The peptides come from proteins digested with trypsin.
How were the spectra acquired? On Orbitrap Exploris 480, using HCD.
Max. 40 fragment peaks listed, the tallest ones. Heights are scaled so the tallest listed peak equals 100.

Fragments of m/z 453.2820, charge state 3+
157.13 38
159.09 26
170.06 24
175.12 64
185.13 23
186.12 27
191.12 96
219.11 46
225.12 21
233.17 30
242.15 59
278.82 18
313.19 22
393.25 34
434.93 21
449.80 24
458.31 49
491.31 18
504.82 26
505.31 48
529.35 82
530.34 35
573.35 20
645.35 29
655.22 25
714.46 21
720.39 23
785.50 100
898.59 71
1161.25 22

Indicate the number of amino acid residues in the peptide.
Its length is 12 residues.

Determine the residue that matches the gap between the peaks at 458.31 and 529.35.
The distance between the peaks is 71.04, which fits the residue mass of alanine (A), 71.04.

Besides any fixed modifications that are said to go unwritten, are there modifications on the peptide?
Yes, modified as follows: carbamidomethylation on K7.

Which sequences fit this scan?
FALQIAK(cam)AIVAR [strong]

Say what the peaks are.
157.13 → internal-AL-CO
175.12 → y1
185.13 → internal-AL
191.12 → a2
219.11 → b2
242.15 → internal-LQ
313.19 → internal-ALQ
393.25 → y7^2
449.80 → y8^2
458.31 → y4
505.31 → y9-NH3^2
529.35 → y5
573.35 → b5
714.46 → y6
785.50 → y7
898.59 → y8